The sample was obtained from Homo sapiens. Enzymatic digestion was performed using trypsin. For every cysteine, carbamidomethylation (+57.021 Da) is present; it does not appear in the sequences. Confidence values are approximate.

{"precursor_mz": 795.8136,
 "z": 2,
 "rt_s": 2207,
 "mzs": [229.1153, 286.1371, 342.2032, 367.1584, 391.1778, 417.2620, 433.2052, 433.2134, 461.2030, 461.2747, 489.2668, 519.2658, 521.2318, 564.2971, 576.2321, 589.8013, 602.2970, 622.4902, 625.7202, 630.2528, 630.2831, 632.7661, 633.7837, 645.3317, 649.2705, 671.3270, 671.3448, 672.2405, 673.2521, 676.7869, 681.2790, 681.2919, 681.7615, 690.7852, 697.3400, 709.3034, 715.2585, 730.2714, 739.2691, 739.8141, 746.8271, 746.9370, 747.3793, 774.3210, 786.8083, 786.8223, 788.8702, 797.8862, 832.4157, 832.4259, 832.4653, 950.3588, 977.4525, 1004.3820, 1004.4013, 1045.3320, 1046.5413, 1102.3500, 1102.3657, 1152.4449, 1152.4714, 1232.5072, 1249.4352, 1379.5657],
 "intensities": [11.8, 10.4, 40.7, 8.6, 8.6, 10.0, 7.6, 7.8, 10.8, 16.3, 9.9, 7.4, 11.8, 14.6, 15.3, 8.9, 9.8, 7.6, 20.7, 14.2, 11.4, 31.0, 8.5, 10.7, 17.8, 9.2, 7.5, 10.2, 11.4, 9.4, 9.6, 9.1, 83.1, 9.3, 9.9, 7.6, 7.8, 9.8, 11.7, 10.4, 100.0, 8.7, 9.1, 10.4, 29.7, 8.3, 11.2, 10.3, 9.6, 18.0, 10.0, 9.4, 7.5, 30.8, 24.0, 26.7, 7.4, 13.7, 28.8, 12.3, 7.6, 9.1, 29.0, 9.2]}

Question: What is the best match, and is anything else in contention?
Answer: IDLFGS(ph)DNEEEDK
Confidence: secure

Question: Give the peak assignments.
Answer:
mz,ion
746.8271,prec-98(2+)
681.7615,y11(2+)
342.2032,b3
632.7661,y11-98(2+)
1004.3820,y9-98
786.8083,prec-18(2+)
1249.4352,y10
1045.3320,y8
649.2705,y5
461.2747,a4
576.2321,y10-98(2+)
1102.3500,y9
229.1153,b2
739.2691,y12(2+)
673.2521,y11-17(2+)
489.2668,b4
730.2714,y12-18(2+)
1379.5657,y12-98
391.1778,y3
433.2052,int DLFG